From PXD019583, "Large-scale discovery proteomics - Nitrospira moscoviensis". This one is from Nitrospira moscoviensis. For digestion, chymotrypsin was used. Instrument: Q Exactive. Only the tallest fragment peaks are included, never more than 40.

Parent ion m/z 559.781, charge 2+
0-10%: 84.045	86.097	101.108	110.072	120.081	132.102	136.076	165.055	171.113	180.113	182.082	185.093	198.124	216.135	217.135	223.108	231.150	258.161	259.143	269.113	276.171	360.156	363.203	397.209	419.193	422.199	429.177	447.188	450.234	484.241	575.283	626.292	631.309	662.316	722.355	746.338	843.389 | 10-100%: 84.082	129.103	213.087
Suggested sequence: KFPDFSKSY
Confidence: high
Runners-up: none close
Mods: none | Monoisotopic mass: 1117.5444 Da | Share of listed intensity explained: 43% | Bond coverage: 7 of 8 | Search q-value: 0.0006 | Measured neutral mass: 1117.547 Da | Stretches of unproven order: K1-F2
Annotated peaks: 84.082: immonium K-NH3; 101.108: a1; 120.081: immonium F; 136.076: immonium Y; 182.082: y1; 258.161: b2-H2O; 259.143: b2-NH3; 269.113: y2; 276.171: b2; 360.156: internal FPD; 363.203: internal FSK; 397.209: y3; 422.199: y7(2+); 447.188: internal PDFS; 450.234: internal FSKS; 484.241: y4; 575.283: internal PDFSK; 631.309: y5; 662.316: internal PDFSKS; 722.355: b6; 746.338: y6; 843.389: y7